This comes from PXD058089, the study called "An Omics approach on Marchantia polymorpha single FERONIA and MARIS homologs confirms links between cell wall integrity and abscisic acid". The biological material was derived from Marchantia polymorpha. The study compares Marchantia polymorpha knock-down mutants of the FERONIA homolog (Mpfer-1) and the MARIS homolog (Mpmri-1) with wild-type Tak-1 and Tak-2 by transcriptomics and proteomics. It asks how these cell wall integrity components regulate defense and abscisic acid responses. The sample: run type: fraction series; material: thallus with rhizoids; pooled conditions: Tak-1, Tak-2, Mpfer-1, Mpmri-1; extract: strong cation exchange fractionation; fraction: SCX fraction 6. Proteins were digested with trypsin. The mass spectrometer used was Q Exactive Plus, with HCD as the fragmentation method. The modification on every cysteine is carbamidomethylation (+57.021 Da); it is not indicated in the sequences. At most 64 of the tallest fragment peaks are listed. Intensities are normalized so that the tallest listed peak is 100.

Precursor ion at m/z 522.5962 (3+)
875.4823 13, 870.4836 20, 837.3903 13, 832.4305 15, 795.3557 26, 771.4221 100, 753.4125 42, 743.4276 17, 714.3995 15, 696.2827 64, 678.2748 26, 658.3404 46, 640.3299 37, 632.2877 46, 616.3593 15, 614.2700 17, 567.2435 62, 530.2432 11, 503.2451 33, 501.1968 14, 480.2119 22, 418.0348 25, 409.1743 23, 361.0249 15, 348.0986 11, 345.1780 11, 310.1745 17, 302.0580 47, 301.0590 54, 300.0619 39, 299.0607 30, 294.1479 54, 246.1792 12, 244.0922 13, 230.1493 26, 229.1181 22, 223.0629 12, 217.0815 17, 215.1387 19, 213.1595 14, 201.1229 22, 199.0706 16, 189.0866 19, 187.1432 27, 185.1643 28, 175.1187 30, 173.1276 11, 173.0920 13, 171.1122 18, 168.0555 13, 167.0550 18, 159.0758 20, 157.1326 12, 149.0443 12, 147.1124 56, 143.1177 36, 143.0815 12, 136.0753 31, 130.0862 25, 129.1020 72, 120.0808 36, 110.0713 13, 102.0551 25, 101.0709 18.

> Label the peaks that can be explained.
771.4221 is b7; 129.1020 is y1-H2O; 696.2827 is y6; 567.2435 is y5; 147.1124 is y1; 294.1479 is y2; 658.3404 is b6; 632.2877 is y6-CH4SO; 753.4125 is b7-H2O; 640.3299 is b6-H2O; 503.2451 is y5-CH4SO; 678.2748 is y6-H2O; 230.1493 is y2-CH4SO; 795.3557 is y7; 102.0551 is immonium E; 130.0862 is y1-NH3; 409.1743 is y3; 480.2119 is y4; 870.4836 is b8; 743.4276 is a7; 345.1780 is y3-CH4SO

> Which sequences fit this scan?
KLEEGTLVESADM[+15.9949]K (99%)

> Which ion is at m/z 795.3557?
Identity of m/z 795.3557: y7 - the last 7 residues (VESADMK), charge 1+.

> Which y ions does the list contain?
y1, y2, y3, y4, y5, y6 and y7.

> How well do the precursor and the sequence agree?
The error is +0.8 ppm relative to the theoretical m/z of 522.5958.

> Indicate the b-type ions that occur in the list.
b6, b7 and b8.